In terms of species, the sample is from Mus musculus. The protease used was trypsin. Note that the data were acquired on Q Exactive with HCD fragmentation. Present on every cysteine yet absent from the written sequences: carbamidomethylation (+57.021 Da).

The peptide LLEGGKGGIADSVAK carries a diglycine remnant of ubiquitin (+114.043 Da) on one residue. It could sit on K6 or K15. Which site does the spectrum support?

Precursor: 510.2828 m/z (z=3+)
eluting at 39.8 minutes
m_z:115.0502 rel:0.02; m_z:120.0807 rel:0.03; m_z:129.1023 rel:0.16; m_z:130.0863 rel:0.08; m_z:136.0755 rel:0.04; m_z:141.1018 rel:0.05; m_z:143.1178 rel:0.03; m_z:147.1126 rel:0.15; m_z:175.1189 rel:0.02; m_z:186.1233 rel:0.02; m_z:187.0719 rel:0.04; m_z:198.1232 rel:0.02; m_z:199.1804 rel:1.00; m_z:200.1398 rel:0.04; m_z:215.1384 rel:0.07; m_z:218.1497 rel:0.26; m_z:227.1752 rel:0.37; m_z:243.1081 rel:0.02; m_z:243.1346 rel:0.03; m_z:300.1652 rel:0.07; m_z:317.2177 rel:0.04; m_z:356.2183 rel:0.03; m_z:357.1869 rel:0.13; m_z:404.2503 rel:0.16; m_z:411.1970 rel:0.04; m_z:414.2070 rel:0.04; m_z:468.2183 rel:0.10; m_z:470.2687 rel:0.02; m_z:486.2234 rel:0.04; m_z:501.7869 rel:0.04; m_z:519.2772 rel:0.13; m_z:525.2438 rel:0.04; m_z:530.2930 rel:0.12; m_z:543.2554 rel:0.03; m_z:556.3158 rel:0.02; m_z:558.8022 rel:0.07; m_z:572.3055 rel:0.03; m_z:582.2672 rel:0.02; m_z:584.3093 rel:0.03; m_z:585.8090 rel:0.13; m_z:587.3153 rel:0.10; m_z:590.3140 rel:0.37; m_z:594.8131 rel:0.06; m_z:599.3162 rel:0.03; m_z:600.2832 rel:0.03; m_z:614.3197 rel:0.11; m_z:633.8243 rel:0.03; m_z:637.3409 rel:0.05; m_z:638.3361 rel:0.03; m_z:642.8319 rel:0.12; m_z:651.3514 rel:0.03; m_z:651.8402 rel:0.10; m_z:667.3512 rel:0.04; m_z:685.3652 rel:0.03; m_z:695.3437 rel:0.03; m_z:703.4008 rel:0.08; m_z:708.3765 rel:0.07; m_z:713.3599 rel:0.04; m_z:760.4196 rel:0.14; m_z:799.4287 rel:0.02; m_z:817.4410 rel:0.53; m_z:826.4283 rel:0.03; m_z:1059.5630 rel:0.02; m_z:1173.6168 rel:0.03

Placement on K6 fits y1 at 147.1126, y2 at 218.1497 and y4 at 404.2503; placement on K15 does not. It sits on K6: LLEGGK[+114.0429]GGIADSVAK.

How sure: high
Marked peaks: 147.11 y1 +K; 218.15 y2 +A; 317.22 y3 +V; 404.25 y4 +S; 519.28 y5 +D; 590.31 y6 +A; 703.40 y7 +I; 760.42 y8 +G; 817.44 y9 +G; 530.29 y10(2+) +K[+114.0429]; 558.80 y11(2+) +G; 1173.62 y12 +G; 587.32 y12(2+); 651.84 y13(2+) +E; 708.38 y14(2+) +L; 227.18 b2 +LL; 356.22 b3 +E; 129.10 y1-18; 130.09 y1-17; 200.14 y2-18; 572.31 y6-18; 799.43 y9-18; 642.83 y13-18(2+); 199.18 a2; 115.05 int. GG; 187.07 int. EG; 215.14 int. LE-28; 243.13 int. LE; 300.17 int. GK[+114.0429]; 357.19 int. GGK[+114.0429]; 414.21 int. GGK[+114.0429]G; 470.27 int. K[+114.0429]GGI